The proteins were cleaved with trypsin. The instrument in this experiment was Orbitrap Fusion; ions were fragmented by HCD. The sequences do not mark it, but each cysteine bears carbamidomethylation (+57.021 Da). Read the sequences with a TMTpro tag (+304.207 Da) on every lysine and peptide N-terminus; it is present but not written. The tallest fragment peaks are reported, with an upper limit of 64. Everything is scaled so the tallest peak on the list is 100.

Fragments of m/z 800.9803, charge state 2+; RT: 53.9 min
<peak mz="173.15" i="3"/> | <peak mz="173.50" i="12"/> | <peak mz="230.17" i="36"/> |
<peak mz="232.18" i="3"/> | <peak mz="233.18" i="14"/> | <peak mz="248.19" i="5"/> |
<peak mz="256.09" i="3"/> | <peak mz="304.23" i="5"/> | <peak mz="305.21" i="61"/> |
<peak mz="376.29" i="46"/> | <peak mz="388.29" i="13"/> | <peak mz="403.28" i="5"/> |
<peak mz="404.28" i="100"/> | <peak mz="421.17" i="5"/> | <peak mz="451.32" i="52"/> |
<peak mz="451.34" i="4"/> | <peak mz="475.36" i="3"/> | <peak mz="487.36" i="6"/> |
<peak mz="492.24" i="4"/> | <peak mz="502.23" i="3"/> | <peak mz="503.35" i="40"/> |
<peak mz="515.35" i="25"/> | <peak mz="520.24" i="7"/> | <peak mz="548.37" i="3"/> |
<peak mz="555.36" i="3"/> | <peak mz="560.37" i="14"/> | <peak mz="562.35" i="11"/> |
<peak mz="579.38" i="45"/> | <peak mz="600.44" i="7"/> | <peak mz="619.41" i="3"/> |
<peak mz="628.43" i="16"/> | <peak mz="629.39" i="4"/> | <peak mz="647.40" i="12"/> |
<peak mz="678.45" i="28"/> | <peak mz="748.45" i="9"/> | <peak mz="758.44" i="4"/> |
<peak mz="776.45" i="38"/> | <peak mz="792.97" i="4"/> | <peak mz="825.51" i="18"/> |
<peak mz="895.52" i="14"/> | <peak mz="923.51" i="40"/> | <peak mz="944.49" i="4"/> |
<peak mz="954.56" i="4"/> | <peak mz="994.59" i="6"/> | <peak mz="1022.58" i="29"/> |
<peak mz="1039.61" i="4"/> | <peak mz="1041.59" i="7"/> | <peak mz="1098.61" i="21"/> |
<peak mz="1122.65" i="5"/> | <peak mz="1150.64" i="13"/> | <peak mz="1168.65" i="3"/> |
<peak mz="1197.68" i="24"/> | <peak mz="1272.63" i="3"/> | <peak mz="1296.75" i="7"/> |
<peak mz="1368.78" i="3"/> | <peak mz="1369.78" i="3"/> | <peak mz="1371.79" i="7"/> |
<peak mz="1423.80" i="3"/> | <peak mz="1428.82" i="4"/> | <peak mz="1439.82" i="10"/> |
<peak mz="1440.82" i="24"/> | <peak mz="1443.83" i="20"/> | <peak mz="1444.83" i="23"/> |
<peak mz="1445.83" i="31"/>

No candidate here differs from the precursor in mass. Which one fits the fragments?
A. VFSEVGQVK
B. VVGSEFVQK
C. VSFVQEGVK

B
The matched b and y ions number 6 for A, 16 for B and 4 for C.

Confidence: confident
Labelled peaks: 451.32 -> y1+, 579.38 -> y2+, 678.45 -> y3+, 825.51 -> y4+, 954.56 -> y5+, 1041.59 -> y6+, 1098.61 -> y7+, 1197.68 -> y8+, 404.28 -> b1+, 503.35 -> b2+, 560.37 -> b3+, 647.40 -> b4+, 776.45 -> b5+, 923.51 -> b6+, 1022.58 -> b7+, 1150.64 -> b8+, 562.35 -> y2-NH3+, 629.39 -> b4-H2O+, 758.44 -> b5-H2O+, 376.29 -> a1+, 475.36 -> a2+, 619.41 -> a4+, 748.45 -> a5+, 895.52 -> a6+, 994.59 -> a7+, 1122.65 -> a8+, 421.17 -> GSEF internal, 305.21 -> intact tag